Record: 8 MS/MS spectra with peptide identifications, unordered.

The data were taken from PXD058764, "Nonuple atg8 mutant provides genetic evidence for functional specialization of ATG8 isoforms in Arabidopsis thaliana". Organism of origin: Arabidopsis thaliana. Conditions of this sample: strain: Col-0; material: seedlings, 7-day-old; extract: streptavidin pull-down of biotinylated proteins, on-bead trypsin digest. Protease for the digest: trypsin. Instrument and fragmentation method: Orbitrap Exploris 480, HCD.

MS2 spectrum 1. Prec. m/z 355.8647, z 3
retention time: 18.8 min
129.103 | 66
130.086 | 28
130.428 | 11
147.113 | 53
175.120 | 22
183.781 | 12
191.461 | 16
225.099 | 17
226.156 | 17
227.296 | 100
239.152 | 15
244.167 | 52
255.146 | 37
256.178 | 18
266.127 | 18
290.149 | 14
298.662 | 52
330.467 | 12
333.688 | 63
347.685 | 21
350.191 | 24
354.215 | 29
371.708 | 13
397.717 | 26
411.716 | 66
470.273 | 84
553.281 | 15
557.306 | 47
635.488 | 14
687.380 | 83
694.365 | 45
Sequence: VRVDSHQPK
Confidence in the match: almost certain
PTMs: none | Matched intensity: 64% | Bond coverage: 6 of 8 | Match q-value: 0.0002
Explained peaks: 147.11 is y1; 244.17 is y2; 255.15 is y4^2; 298.66 is y5^2; 256.18 is b2; 470.27 is b4; 557.31 is b5; 694.37 is b6; 347.69 is b6^2; 411.72 is b7^2; 129.10 is y1-H2O; 130.09 is y1-NH3; 226.16 is y2-H2O; 354.22 is y3-H2O; 290.15 is y5-NH3^2; 239.15 is b2-NH3; 350.19 is precursor-NH3^3; 225.10 is SH internal; 266.13 is HQ internal

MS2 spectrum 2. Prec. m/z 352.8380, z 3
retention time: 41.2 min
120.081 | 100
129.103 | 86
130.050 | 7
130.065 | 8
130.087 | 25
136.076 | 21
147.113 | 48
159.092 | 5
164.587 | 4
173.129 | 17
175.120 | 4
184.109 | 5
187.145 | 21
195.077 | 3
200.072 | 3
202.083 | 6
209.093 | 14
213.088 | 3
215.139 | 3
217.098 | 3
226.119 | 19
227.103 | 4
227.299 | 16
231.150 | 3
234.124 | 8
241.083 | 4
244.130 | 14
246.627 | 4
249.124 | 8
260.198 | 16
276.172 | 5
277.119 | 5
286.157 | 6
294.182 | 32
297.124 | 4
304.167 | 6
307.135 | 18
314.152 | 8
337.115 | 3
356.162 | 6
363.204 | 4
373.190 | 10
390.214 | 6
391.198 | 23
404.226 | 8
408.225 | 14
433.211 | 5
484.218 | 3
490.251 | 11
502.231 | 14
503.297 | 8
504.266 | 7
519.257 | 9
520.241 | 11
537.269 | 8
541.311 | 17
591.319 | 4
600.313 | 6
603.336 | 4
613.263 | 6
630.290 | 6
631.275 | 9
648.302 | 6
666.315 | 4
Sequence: DKFEENFK
Confidence in the match: almost certain
PTMs: none | Matched intensity: 59% | Bond coverage: 6 of 7 | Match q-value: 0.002
Explained peaks: 147.11 is y1; 294.18 is y2; 408.23 is y3; 537.27 is y4; 666.32 is y5; 244.13 is b2; 391.20 is b3; 520.24 is b4; 129.10 is y1-H2O; 130.09 is y1-NH3; 276.17 is y2-H2O; 390.21 is y3-H2O; 519.26 is y4-H2O; 648.30 is y5-H2O; 226.12 is b2-H2O; 227.10 is b2-NH3; 373.19 is b3-H2O; 502.23 is b4-H2O; 631.28 is b5-H2O; 363.20 is a3; 249.12 is FE-CO internal; 277.12 is FE internal; 120.08 is imm. F

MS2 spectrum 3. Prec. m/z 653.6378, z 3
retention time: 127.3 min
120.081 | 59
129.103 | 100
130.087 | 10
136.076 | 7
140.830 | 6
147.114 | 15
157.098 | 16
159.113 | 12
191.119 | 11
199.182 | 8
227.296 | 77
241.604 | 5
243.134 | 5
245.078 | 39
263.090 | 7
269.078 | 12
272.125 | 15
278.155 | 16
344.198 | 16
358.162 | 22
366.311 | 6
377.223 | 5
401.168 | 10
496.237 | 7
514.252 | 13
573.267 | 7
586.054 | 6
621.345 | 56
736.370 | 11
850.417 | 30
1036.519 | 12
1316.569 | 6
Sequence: GVDEIIC[+45.9877]FSVNDPFVMK
Confidence in the match: almost certain
PTMs: methylthio (MMTS) blocking on C7 | Matched intensity: 73% | Bond coverage: 11 of 16 | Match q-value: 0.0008 | Species: Arabidopsis thaliana
Explained peaks: 147.11 is y1; 278.16 is y2; 377.22 is y3; 621.35 is y5; 736.37 is y6; 850.42 is y7; 1036.52 is y9; 157.10 is b2; 272.13 is b3; 401.17 is b4; 514.25 is b5; 130.09 is y1-NH3; 129.10 is a2; 243.13 is EI internal; 245.08 is DE internal; 263.09 is IC[+45.9877] internal; 344.20 is PFV internal; 358.16 is DEI internal; 120.08 is imm. F

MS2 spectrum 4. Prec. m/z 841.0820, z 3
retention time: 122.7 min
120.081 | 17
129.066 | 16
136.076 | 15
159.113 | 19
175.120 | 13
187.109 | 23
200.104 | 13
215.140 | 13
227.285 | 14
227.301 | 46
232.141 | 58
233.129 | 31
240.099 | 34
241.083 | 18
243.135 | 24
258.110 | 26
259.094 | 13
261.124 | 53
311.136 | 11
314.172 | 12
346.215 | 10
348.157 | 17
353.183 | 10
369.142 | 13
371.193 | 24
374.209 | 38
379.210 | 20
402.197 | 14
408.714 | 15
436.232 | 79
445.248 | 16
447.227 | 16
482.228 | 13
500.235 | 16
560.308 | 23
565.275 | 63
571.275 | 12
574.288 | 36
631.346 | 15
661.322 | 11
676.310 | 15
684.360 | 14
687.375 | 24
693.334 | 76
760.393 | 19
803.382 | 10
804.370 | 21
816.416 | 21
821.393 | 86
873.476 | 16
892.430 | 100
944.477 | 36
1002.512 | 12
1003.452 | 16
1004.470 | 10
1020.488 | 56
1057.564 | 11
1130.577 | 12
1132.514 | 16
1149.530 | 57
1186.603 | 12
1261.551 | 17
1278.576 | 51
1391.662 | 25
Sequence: VSPYIAELEQLEEQAQQEGFGR
Confidence in the match: almost certain
PTMs: none | Matched intensity: 83% | Bond coverage: 19 of 21 | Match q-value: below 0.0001
Explained peaks: 175.12 is y1; 232.14 is y2; 379.21 is y3; 436.23 is y4; 565.28 is y5; 693.33 is y6; 821.39 is y7; 892.43 is y8; 1020.49 is y9; 1149.53 is y10; 1278.58 is y11; 1391.66 is y12; 187.11 is b2; 447.23 is b4; 560.31 is b5; 631.35 is b6; 760.39 is b7; 873.48 is b8; 1002.51 is b9; 1130.58 is b10; 676.31 is y6-NH3; 803.38 is y7-H2O; 804.37 is y7-NH3; 402.20 is y7-H2O^2; 1132.51 is y10-NH3; 1261.55 is y11-NH3; 159.11 is a2; 200.10 is QA internal; 215.14 is EL-CO internal; 233.13 is PY-CO internal; 240.10 is EQ-H2O internal; 241.08 is EE-H2O internal; 243.14 is EL internal; 258.11 is EQ internal; 259.09 is EE internal; 261.12 is PY internal; 314.17 is IAE internal; 348.16 is SPY internal; 353.18 is LEQ-H2O internal; 371.19 is LEQ internal; 374.21 is PYI internal; 445.25 is PYIA internal; 500.24 is ELEQ internal; 574.29 is PYIAE internal; 687.38 is PYIAEL internal; 120.08 is imm. F; 136.08 is imm. Y

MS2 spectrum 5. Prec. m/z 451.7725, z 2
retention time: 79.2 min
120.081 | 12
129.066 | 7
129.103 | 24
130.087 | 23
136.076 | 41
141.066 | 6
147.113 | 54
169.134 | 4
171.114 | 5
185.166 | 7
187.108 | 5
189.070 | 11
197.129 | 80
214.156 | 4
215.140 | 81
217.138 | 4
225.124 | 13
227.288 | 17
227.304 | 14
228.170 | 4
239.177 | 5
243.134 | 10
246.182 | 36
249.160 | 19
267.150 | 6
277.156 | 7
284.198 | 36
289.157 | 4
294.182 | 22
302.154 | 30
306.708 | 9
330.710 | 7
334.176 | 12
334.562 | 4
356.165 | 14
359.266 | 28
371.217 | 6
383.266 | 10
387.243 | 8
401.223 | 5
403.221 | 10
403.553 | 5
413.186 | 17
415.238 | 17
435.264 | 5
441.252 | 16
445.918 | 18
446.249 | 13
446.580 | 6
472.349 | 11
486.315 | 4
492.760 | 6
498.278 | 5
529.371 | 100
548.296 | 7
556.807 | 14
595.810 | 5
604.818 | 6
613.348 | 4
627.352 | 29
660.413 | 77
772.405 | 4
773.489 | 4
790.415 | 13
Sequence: ELMGLLVK
Confidence in the match: almost certain
PTMs: none | Matched intensity: 56% | Bond coverage: 6 of 7 | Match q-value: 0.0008
Explained peaks: 147.11 is y1; 246.18 is y2; 359.27 is y3; 472.35 is y4; 529.37 is y5; 660.41 is y6; 330.71 is y6^2; 243.13 is b2; 129.10 is y1-H2O; 130.09 is y1-NH3; 228.17 is y2-H2O; 225.12 is b2-H2O; 356.17 is b3-H2O; 413.19 is b4-H2O; 215.14 is a2; 171.11 is GL internal; 189.07 is MG internal; 284.20 is GLL internal; 302.15 is LMG internal; 383.27 is GLLV internal; 415.24 is LMGL internal

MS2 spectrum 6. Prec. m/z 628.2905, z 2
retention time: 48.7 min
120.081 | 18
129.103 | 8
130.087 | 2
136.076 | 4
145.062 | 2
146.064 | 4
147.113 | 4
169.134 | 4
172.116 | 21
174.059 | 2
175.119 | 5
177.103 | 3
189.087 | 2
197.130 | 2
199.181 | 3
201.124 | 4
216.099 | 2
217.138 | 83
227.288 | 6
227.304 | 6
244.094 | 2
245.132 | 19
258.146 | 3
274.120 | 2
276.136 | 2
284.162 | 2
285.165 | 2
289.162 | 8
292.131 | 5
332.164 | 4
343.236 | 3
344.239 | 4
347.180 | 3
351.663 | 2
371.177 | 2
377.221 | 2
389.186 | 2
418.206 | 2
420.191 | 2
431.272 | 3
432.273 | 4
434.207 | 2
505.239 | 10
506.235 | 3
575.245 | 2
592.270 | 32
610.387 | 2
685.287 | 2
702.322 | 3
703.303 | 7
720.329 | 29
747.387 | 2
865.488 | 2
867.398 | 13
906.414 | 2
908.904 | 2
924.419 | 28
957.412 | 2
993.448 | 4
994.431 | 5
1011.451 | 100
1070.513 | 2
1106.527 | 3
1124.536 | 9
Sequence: MLSGFQSSENR
Confidence in the match: almost certain
PTMs: none | Matched intensity: 79% | Bond coverage: 10 of 10 | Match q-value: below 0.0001
Explained peaks: 175.12 is y1; 289.16 is y2; 418.21 is y3; 505.24 is y4; 592.27 is y5; 720.33 is y6; 867.40 is y7; 434.21 is y7^2; 924.42 is y8; 1011.45 is y9; 1124.54 is y10; 245.13 is b2; 332.16 is b3; 389.19 is b4; 575.25 is y5-NH3; 702.32 is y6-H2O; 703.30 is y6-NH3; 351.66 is y6-H2O^2; 906.41 is y8-H2O; 993.45 is y9-H2O; 994.43 is y9-NH3; 1106.53 is y10-H2O; 371.18 is b4-H2O; 217.14 is a2; 145.06 is SG internal; 201.12 is LS internal; 216.10 is QS internal; 244.09 is EN internal; 258.15 is LSG internal; 274.12 is SGF-H2O internal; 276.14 is FQ internal; 292.13 is SGF internal; 420.19 is SGFQ internal; 120.08 is imm. F

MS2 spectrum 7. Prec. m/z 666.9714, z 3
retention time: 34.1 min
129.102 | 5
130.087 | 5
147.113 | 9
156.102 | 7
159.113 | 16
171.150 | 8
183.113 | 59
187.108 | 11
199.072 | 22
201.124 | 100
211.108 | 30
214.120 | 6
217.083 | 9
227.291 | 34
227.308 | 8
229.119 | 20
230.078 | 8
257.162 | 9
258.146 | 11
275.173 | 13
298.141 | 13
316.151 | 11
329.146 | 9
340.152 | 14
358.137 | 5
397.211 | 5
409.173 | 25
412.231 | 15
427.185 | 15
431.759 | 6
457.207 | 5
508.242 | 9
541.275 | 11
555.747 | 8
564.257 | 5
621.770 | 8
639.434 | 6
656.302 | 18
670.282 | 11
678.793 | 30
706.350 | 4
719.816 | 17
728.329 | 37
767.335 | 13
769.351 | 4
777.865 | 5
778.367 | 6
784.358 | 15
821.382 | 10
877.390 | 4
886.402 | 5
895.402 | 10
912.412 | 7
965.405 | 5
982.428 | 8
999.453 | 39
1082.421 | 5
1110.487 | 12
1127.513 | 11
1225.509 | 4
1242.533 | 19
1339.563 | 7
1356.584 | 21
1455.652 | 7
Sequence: EVESVVNDQSQQDEHQK
Confidence in the match: almost certain
PTMs: none | Matched intensity: 78% | Bond coverage: 15 of 16 | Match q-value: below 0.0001
Explained peaks: 147.11 is y1; 275.17 is y2; 412.23 is y3; 541.28 is y4; 656.30 is y5; 784.36 is y6; 912.41 is y7; 999.45 is y8; 1127.51 is y9; 564.26 is y9^2; 1242.53 is y10; 621.77 is y10^2; 1356.58 is y11; 678.79 is y11^2; 1455.65 is y12; 728.33 is y12^2; 777.87 is y13^2; 821.38 is y14^2; 229.12 is b2; 129.10 is y1-H2O; 130.09 is y1-NH3; 257.16 is y2-H2O; 258.15 is y2-NH3; 767.34 is y6-NH3; 895.40 is y7-NH3; 1110.49 is y9-NH3; 555.75 is y9-NH3^2; 1225.51 is y10-NH3; 1339.56 is y11-NH3; 670.28 is y11-NH3^2; 719.82 is y12-NH3^2; 769.35 is y13-NH3^2; 877.39 is y15-NH3^2; 211.11 is b2-H2O; 340.15 is b3-H2O; 427.19 is b4-H2O; 201.12 is a2; 159.11 is SV-CO internal; 187.11 is SV internal; 199.07 is ES-H2O internal; 214.12 is VN internal; 217.08 is ES internal; 230.08 is ND internal; 298.14 is VES-H2O internal; 316.15 is VES internal; 329.15 is VND internal; 358.14 is NDQ internal; 457.21 is VNDQ internal; 778.37 is y13^2 M+1

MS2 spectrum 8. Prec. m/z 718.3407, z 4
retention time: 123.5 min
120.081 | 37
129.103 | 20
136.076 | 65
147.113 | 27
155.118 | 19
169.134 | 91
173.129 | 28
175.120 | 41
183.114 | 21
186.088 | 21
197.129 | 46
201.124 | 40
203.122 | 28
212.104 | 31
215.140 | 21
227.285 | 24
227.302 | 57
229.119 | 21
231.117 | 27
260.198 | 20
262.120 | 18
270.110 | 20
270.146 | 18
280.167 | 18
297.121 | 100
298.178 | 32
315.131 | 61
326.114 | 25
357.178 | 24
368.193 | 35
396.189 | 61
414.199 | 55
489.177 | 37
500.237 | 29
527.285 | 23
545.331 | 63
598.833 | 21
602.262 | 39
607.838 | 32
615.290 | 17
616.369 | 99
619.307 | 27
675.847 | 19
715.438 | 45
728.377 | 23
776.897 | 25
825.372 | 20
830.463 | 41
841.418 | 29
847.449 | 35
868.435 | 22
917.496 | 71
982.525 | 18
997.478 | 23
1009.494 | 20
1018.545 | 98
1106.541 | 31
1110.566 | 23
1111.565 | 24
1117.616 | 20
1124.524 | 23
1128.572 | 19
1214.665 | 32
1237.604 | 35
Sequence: VMTPNPEC[+45.9877]ASLETTILDALHTMHDGK
Confidence in the match: highly likely
PTMs: methylthio (MMTS) blocking on C8 | Matched intensity: 13% | Bond coverage: 9 of 25 | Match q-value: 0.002 | Species: Arabidopsis thaliana
Explained peaks: 147.11 is y1; 825.37 is y7; 1009.49 is y9; 1124.52 is y10; 1237.60 is y11; 619.31 is y11^2; 675.85 is y12^2; 776.90 is y14^2; 841.42 is y15^2; 231.12 is b2; 129.10 is y1-H2O; 203.12 is a2